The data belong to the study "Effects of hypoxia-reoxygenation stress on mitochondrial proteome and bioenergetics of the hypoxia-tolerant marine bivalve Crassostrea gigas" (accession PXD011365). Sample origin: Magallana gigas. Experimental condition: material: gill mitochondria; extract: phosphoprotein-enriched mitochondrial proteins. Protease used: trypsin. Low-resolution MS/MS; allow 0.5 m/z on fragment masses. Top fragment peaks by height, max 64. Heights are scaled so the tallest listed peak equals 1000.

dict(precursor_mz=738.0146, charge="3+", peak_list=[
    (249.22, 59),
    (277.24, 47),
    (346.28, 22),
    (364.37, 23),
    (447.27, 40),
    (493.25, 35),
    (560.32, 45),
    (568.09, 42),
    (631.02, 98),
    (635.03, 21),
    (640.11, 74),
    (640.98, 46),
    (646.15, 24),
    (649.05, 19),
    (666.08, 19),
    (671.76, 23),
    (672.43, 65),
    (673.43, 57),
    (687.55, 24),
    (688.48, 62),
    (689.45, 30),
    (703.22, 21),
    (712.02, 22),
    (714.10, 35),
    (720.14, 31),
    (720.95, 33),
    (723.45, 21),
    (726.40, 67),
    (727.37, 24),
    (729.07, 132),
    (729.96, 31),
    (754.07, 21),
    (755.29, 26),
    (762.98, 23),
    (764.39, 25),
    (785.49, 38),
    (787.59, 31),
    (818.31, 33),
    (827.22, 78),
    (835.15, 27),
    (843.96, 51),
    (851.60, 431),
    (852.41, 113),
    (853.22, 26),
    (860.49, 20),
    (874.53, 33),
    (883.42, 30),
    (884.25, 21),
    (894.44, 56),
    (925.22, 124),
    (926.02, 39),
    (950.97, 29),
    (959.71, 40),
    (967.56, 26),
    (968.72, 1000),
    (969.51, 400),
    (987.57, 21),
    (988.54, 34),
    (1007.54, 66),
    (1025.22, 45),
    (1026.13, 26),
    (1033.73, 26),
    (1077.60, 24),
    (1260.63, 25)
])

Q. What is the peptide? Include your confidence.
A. YLSFPARGEDC(+57.02)EVQIGENK
How sure: 99%
Competing matches: n/a

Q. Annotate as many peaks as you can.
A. 249.22 is a2 | 277.24 is b2 | 346.28 is b3-H2O | 364.37 is b3 | 447.27 is y4 | 493.25 is b4-H2O | 560.32 is y5 | 688.48 is y6 | 762.98 is b13^2 | 787.59 is y7 | 851.60 is y15^2 | 883.42 is b15^2 | 925.22 is y16^2 | 968.72 is y17^2 | 1033.73 is b18^2

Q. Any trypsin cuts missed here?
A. The enzyme failed to cut after R7, giving a count of 1.

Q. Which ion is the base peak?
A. At m/z 968.72 the ion is y17^2, which denotes the last 17 residues (SFPARGEDCEVQIGENK), charge 2+.

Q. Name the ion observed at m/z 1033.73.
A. The signal at m/z 1033.73 corresponds to b18^2, namely the first 18 residues (YLSFPARGEDCEVQIGEN), charge 2+.